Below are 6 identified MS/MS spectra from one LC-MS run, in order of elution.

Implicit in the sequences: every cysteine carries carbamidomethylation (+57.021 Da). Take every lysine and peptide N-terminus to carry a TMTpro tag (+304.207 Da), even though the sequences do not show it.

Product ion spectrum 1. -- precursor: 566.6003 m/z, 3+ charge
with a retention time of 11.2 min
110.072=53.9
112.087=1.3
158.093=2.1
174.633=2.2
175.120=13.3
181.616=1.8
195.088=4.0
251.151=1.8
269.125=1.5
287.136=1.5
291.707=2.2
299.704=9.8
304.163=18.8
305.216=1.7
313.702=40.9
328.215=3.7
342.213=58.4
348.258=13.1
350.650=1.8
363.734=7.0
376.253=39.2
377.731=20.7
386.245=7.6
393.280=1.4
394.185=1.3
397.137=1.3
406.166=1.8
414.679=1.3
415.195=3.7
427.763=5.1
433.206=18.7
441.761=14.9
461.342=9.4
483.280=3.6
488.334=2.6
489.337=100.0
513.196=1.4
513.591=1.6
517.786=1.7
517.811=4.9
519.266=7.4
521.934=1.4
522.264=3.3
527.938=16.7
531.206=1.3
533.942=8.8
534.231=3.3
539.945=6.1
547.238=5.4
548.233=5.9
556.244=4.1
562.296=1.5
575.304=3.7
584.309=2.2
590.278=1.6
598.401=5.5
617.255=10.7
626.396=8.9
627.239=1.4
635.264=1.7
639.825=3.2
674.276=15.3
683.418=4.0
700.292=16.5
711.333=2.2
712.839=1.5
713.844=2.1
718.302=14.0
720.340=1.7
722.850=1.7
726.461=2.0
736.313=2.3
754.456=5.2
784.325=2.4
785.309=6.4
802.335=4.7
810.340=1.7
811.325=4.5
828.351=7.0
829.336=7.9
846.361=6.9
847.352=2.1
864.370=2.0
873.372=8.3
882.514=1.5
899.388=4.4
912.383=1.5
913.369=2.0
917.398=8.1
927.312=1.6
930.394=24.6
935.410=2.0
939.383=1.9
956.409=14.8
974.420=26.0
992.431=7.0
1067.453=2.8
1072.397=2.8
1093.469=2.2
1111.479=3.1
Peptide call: ALHGAQT(ph)SDEER
Probability correct: 85%
Lower-ranked matches: ALHGAQTS(ph)DEER, probability 10%
The fragments leave the site open.
Calculated mass: 1696.7742 Da; Bond coverage: 11 of 11; Protein: SRA stem-loop-interacting RNA-binding protein, mitochondrial (Slirp, Q9D8T7)
Fragment ions (first sequence): {"110.072": "immonium H", "112.087": "immonium R-NH3", "158.093": "y1-NH3", "175.120": "y1", "195.088": "internal-HG", "251.151": "internal-LH", "287.136": "y2-NH3", "304.163": "y2", "305.216": "whole tag", "313.702": "b3^2", "342.213": "b4^2", "348.258": "a1", "376.253": "b1", "377.731": "b5^2", "394.185": "internal-HGAQ", "415.195": "y3-H2O", "433.206": "y3", "441.761": "b6^2", "461.342": "a2", "483.280": "b7-H3PO4^2", "489.337": "b2", "531.206": "y4-NH3", "533.942": "prec-H3PO4^3", "548.233": "y4", "556.244": "y10-H3PO4^2", "584.309": "b9-H3PO4^2", "598.401": "a3", "617.255": "y5-H2O", "626.396": "b3", "635.264": "y5", "683.418": "b4", "718.302": "y6-H3PO4", "726.461": "a5", "754.456": "b5", "846.361": "y7-H3PO4", "882.514": "b6", "917.398": "y8-H3PO4", "927.312": "y7-NH3", "974.420": "y9-H3PO4", "1072.397": "y9", "1111.479": "y10-H3PO4"}

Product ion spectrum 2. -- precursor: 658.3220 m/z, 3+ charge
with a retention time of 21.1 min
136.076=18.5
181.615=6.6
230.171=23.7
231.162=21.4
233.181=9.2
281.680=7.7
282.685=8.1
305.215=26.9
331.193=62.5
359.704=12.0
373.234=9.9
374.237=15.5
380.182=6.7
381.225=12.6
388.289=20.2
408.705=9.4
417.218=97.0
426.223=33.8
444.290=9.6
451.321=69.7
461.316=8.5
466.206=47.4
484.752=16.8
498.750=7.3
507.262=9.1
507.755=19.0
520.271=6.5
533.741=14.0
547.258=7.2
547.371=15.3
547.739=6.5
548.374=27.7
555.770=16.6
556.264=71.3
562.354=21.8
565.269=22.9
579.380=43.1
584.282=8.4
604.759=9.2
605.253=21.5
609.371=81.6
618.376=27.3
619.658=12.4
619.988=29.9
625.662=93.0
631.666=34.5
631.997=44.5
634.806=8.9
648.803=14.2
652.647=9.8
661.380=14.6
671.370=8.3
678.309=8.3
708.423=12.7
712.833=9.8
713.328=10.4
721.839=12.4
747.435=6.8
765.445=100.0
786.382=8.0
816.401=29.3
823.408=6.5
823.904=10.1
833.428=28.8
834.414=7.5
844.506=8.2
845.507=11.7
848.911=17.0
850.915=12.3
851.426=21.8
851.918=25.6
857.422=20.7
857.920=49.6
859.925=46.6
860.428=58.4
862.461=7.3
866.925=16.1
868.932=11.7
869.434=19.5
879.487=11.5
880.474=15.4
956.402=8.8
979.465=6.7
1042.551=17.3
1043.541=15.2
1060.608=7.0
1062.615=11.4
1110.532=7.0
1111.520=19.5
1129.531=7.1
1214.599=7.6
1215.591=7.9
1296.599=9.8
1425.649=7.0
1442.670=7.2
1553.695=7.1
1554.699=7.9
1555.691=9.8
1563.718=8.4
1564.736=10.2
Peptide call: RMS(ph)GDYNGEQK
Probability correct: 99%
Lower-ranked matches: none
Calculated mass: 1971.9371 Da; Bond coverage: 8 of 10; Protein: Inactive phospholipase C-like protein 1 (Plcl1, Q3USB7)
Fragment ions: {"136.076": "immonium Y", "231.162": "b1^2", "281.680": "y2-NH3^2", "305.215": "whole tag", "331.193": "b3-H3PO4^2", "359.704": "b4-H3PO4^2", "380.182": "b3^2", "417.218": "b5-H3PO4^2", "451.321": "y1", "461.316": "b1", "466.206": "b5^2", "498.750": "b6-H3PO4^2", "547.739": "b6^2", "555.770": "b7-H3PO4^2", "562.354": "y2-NH3", "579.380": "y2", "584.282": "b8-H3PO4^2", "604.759": "b7^2", "625.662": "prec-H3PO4^3", "648.803": "b9-H3PO4^2", "652.647": "prec-NH3^3", "661.380": "b3-H3PO4", "708.423": "y3", "712.833": "b10-H3PO4^2", "713.328": "b10-H3PO4^2 iso1", "747.435": "y4-H2O", "765.445": "y4", "833.428": "b5-H3PO4", "862.461": "y5-NH3", "879.487": "y5", "1042.551": "y6", "1110.532": "b7-H3PO4", "1214.599": "y8", "1296.599": "b9-H3PO4"}

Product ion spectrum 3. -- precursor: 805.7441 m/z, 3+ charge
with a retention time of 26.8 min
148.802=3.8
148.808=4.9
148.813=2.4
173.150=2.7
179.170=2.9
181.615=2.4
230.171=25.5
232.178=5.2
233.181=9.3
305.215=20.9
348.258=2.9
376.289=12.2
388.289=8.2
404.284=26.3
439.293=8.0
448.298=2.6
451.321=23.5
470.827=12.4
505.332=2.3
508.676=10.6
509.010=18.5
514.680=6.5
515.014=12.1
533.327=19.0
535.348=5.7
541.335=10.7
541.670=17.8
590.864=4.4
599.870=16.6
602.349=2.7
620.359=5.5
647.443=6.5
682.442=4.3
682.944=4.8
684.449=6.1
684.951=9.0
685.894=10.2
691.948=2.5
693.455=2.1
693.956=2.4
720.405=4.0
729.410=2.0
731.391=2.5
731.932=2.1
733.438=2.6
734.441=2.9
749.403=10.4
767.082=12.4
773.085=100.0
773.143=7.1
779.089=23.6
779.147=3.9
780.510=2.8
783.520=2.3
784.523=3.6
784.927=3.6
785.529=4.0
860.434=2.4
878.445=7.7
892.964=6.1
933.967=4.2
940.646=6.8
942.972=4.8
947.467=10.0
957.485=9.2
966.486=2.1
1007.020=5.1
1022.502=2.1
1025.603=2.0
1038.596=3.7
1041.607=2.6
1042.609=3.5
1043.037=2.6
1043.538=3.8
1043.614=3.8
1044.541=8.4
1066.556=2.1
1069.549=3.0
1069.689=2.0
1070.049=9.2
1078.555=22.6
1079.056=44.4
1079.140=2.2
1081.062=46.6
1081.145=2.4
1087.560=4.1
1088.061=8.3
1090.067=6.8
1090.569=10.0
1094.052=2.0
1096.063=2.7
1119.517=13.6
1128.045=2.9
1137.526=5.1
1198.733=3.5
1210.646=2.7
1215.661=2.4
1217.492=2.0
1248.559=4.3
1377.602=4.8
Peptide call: VESEES(ph)GDEEGKK
Probability correct: 99%
Lower-ranked matches: none
Calculated mass: 2414.2036 Da; Bond coverage: 10 of 12; Protein: Protein phosphatase 1 regulatory subunit 7 (Ppp1r7, Q3UM45)
Fragment ions: {"305.215": "whole tag", "376.289": "a1", "404.284": "b1", "451.321": "y1", "470.827": "y3^2", "505.332": "a2", "533.327": "b2", "535.348": "y4^2", "590.864": "y5-H2O^2", "599.870": "y5^2", "602.349": "b3-H2O", "620.359": "b3", "685.894": "y7^2", "720.405": "y8-H3PO4^2", "731.391": "b4-H2O", "749.403": "b4", "773.085": "prec-H3PO4^3", "784.927": "y9-H3PO4^2", "860.434": "b5-H2O", "878.445": "b5", "892.964": "y11-H3PO4^2", "933.967": "b12-H3PO4^2", "940.646": "y3", "947.467": "b6-H3PO4", "957.485": "y12-H3PO4^2", "1069.689": "y4", "1119.517": "b8-H3PO4", "1198.733": "y5", "1217.492": "b8", "1248.559": "b9-H3PO4", "1377.602": "b10-H3PO4"}

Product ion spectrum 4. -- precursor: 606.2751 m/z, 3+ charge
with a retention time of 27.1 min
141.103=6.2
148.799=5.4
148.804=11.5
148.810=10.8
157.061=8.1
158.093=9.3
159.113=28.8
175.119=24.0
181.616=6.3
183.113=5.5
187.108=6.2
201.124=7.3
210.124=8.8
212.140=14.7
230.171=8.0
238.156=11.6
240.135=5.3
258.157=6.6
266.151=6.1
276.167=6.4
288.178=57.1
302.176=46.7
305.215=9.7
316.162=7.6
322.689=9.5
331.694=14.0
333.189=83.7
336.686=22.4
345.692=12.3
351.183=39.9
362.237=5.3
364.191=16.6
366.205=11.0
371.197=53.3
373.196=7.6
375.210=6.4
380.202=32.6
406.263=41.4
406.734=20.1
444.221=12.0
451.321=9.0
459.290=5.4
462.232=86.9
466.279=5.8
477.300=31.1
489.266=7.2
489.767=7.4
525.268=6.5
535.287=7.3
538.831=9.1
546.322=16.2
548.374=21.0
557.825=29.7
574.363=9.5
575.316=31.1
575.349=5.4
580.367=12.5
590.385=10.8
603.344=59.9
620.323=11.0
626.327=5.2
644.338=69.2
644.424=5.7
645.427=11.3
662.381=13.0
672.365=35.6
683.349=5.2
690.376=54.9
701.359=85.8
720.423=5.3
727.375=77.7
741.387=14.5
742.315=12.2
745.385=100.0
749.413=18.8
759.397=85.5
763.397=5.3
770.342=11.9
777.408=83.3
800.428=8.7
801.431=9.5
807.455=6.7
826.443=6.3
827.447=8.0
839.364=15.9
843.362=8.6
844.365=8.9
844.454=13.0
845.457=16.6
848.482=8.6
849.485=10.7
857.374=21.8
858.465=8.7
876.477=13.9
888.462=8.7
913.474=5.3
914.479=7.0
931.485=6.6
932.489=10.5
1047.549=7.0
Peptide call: TAS(ph)GSSVTS(ph)LEGTR
Probability correct: 98%
Lower-ranked matches: none
Calculated mass: 1815.7977 Da; Bond coverage: 9 of 13; Protein: Protein NDRG1 (Ndrg1, Q62433)
Fragment ions: {"158.093": "y1-NH3", "159.113": "internal-SV-CO", "175.119": "y1", "183.113": "internal-VT-H2O", "187.108": "internal-SV", "201.124": "internal-VT", "258.157": "y2-H2O", "276.167": "y2", "305.215": "whole tag", "316.162": "y3-NH3", "333.189": "y3", "373.196": "y7-H3PO4^2", "406.263": "b1", "444.221": "y4-H2O", "459.290": "b2-H2O", "462.232": "y4", "477.300": "b2", "546.322": "b3-H3PO4", "575.316": "y5", "603.344": "b4-H3PO4", "644.338": "y6-H3PO4", "690.376": "b5-H3PO4", "742.315": "y6", "745.385": "y7-H3PO4", "770.342": "b5-H2O", "777.408": "b6-H3PO4", "843.362": "y7", "844.365": "y7 iso1", "844.454": "y8-H3PO4", "857.374": "b6-H2O", "876.477": "b7-H3PO4", "931.485": "y9-H3PO4"}

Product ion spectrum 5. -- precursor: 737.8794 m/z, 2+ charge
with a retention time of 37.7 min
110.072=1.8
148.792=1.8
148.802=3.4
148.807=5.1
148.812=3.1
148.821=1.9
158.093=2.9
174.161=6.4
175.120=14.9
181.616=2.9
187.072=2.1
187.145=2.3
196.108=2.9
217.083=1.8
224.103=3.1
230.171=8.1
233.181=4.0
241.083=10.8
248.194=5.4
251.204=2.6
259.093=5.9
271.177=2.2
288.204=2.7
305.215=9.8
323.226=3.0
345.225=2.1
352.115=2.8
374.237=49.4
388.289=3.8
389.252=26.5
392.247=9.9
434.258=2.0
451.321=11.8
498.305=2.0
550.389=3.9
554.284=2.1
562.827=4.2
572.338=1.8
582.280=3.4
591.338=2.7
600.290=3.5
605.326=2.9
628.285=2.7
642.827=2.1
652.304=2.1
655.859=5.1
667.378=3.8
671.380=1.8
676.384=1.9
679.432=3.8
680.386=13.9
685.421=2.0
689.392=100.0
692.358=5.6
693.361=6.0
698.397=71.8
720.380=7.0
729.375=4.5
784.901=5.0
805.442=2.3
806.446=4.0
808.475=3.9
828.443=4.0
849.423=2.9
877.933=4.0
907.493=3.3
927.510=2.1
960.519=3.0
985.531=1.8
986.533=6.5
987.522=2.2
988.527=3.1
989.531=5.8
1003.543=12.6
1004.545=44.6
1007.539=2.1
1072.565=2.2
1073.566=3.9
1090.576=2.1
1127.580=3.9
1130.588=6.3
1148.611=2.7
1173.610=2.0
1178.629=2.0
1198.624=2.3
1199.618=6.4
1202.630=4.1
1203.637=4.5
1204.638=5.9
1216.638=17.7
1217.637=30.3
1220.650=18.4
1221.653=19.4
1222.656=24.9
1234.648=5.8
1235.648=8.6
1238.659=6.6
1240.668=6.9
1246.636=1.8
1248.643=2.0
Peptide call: S(ph)PTLSTDTLR
Probability correct: 90%
Lower-ranked matches: none
Calculated mass: 1473.7401 Da; Bond coverage: 7 of 9; Protein: IQ motif and SEC7 domain-containing protein 3 (Iqsec3, Q3TES0)
Fragment ions: {"158.093": "y1-NH3", "175.120": "y1", "271.177": "y2-NH3", "288.204": "y2", "305.215": "whole tag", "389.252": "y3", "572.338": "b3-H3PO4", "605.326": "y5", "652.304": "b3-H2O", "685.421": "b4-H3PO4", "692.358": "y6", "805.442": "y7", "985.531": "y9-H2O", "988.527": "b7-H3PO4", "1003.543": "y9"}

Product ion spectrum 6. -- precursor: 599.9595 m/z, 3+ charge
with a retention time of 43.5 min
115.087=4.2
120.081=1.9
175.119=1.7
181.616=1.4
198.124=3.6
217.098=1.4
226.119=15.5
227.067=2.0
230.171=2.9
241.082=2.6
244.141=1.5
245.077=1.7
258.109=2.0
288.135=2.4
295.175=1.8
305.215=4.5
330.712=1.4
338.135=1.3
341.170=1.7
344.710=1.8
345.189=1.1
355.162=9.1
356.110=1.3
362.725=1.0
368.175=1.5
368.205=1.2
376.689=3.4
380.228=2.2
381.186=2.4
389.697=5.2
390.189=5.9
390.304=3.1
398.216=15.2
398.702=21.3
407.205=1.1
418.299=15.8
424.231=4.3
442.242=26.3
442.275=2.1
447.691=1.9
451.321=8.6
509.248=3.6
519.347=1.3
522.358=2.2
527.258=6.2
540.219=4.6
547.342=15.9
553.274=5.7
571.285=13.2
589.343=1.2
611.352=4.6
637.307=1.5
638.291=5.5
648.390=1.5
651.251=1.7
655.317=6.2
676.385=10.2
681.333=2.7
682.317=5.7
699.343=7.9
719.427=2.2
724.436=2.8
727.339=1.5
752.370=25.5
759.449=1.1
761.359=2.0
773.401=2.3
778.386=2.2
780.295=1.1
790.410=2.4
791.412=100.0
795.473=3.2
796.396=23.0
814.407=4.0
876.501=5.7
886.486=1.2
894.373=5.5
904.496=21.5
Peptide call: LEEDLPQEPTS(ph)R
Probability correct: 90%
Lower-ranked matches: LEEDLPQEPT(ph)SR, probability 10%
The fragments leave the site open.
Calculated mass: 1796.8518 Da; Bond coverage: 7 of 11; Protein: Alpha-adducin (Add1, Q9QYC0)
Fragment ions (first sequence): {"175.119": "y1", "198.124": "internal-PQ-CO", "226.119": "internal-PQ", "227.067": "internal-ED-H2O", "244.141": "y2-H3PO4", "245.077": "internal-ED", "258.109": "internal-QE", "305.215": "whole tag", "345.189": "y3-H3PO4", "355.162": "internal-PQE", "390.304": "a1", "398.702": "y7-H3PO4^2", "418.299": "b1", "442.242": "y4-H3PO4", "447.691": "y7^2", "519.347": "a2", "540.219": "y4", "547.342": "b2", "571.285": "y5-H3PO4", "648.390": "a3", "651.251": "y5-H2O", "676.385": "b3", "699.343": "y6-H3PO4", "773.401": "b4-H2O", "780.295": "y6-NH3", "791.412": "b4", "796.396": "y7-H3PO4", "876.501": "a5", "886.486": "b5-H2O", "894.373": "y7", "904.496": "b5"}

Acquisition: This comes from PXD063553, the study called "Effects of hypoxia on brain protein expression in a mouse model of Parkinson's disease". The sample was obtained from Mus musculus. Sample conditions: strain: C57BL/6J; material: substantia nigra; extract: phosphopeptide enrichment (Fe-NTA); method: TMTpro multiplex, Orbitrap LC-MS/MS; mixed conditions: alpha-synuclein monomer or preformed fibril injection, normoxia (21% oxygen) or hypoxia (11% oxygen). Proteins were cut into peptides with trypsin. Method used for fragmentation: HCD.